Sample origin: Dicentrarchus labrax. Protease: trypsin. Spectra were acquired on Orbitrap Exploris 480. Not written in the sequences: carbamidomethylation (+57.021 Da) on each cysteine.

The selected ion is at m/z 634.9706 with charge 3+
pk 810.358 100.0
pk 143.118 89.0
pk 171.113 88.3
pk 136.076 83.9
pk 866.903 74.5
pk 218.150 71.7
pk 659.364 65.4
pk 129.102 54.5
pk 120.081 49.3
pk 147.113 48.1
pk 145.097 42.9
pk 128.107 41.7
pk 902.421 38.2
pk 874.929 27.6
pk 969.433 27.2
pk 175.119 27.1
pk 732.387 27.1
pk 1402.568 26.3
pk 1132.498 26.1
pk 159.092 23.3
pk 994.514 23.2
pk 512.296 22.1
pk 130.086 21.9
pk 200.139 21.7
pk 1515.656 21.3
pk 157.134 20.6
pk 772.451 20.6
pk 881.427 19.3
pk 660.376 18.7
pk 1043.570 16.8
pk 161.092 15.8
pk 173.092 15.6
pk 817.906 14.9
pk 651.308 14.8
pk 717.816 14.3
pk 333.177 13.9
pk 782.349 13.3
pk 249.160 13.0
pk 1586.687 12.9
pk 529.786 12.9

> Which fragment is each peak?
- 147.113: y1 +K
- 218.150: y2 +A
- 333.177: y3 +D
- 651.308: y6 +GNF
- 717.816: y12(2+)
- 810.358: y14(2+) +GQ
- 866.903: y15(2+) +L
- 902.421: y16(2+) +A
- 171.113: b2 +VA
- 129.102: y1-H2O
- 130.086: y1-NH3
- 200.139: y2-H2O
- 143.118: a2
- 120.081: F immonium
- 136.076: Y immonium

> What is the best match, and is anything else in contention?
- VALGQDSDRYFGNFDAK, probability 0.99

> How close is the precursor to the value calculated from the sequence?
We calculate m/z 634.9709, so the error is -0.4 ppm.

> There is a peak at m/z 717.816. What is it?
The ion y12(2+) accounts for m/z 717.816: the last 12 residues (DSDRYFGNFDAK), charge 2+.

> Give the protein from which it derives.
Pentraxin family member (LOC127356677, A0A8P4GGZ5), residues 161 to 177.

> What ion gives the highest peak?
m/z 810.358 is assigned as y14(2+), that is, the last 14 residues (GQDSDRYFGNFDAK), charge 2+.